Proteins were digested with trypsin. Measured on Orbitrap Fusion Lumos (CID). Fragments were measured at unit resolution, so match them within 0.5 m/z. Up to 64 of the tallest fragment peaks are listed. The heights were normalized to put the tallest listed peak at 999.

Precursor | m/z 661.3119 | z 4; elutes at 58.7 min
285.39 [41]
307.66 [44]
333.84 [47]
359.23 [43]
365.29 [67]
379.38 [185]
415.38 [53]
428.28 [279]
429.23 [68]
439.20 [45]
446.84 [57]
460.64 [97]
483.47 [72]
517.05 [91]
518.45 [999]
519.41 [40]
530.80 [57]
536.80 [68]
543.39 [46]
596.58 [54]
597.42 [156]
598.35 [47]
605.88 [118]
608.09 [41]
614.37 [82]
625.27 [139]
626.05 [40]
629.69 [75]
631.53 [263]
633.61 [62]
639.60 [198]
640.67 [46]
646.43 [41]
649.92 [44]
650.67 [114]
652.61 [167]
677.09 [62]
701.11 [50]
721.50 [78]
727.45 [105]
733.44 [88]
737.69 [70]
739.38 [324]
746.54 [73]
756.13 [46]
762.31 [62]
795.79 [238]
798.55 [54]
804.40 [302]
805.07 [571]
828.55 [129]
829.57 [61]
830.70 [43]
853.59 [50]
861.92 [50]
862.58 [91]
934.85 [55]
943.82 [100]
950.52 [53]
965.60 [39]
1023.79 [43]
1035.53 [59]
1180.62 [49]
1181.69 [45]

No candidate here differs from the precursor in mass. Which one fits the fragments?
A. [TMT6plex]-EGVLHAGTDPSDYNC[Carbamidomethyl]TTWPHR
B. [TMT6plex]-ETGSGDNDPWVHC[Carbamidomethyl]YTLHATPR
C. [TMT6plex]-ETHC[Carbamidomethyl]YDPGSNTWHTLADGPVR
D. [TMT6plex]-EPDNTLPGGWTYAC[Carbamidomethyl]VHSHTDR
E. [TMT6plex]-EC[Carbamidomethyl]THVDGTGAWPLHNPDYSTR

C = [TMT6plex]-ETHC[Carbamidomethyl]YDPGSNTWHTLADGPVR. Matched ions (b and y): 3 for A, 6 for B, 28 for C, 6 for D and 9 for E.

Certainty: 99%
Ions assigned: b1 = 359.23; b4(2+) = 379.38; y4 = 428.28; y4 13C = 429.23; b5(2+) = 460.64; b6(2+) = 518.45; y5 = 543.39; b3 = 597.42; b3 13C = 598.35; b13(3+) = 605.88; y6 = 614.37; b14(3+) = 639.60; y7 = 727.45; b4-18 or b17(3+) = 739.38; b11(2+) = 746.54; y15(2+) = 804.40; y8 = 828.55; y8 13C = 829.57; y16(2+) = 861.92; y17(2+) = 943.82; y9 = 965.60; b6 = 1035.53